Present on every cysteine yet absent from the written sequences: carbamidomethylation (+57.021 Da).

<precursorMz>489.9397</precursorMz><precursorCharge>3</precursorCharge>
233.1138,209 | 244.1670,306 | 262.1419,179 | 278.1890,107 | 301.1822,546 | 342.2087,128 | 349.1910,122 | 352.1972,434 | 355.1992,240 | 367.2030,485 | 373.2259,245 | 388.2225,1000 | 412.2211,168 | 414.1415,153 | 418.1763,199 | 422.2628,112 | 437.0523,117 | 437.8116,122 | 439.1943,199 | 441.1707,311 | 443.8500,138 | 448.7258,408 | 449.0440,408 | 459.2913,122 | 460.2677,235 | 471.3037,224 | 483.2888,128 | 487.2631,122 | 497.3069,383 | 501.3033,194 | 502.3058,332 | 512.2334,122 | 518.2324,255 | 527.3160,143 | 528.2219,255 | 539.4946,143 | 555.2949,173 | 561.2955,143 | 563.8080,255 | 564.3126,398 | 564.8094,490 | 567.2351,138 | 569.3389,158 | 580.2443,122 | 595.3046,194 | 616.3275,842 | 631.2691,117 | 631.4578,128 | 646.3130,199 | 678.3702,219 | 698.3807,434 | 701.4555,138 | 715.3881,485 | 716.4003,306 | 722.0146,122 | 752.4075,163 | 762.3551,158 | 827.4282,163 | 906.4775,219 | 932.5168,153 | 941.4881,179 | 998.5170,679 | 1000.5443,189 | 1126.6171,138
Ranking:
1) LDIKGPEVDISGPK: near certain, 99%
Modified residues: none; Calculated mass: 1466.7981 Da; Precursor error: -0.5 ppm; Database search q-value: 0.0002; Neutral mass: 1466.797 Da
What each peak is: y2+ (244.1670); y3+ (301.1822); b3+ (342.2087); y7-H2O++ (349.1910); internal ISGP (355.1992); y4+ (388.2225); internal KGPE (412.2211); y5-H2O+ (483.2888); y5+ (501.3033); b5+ (527.3160); y11-NH3++ (555.2949); y11++ (563.8080); y6+ (616.3275); y7-NH3+ (698.3807); y7+ (715.3881); y8-NH3+ (827.4282); y9+ (941.4881); y10+ (998.5170); y11+ (1126.6171)

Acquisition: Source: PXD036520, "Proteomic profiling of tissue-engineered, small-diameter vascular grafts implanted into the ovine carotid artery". The sample is from Ovis aries. Protease for the digest: trypsin. The instrument in this experiment was timsTOF Pro.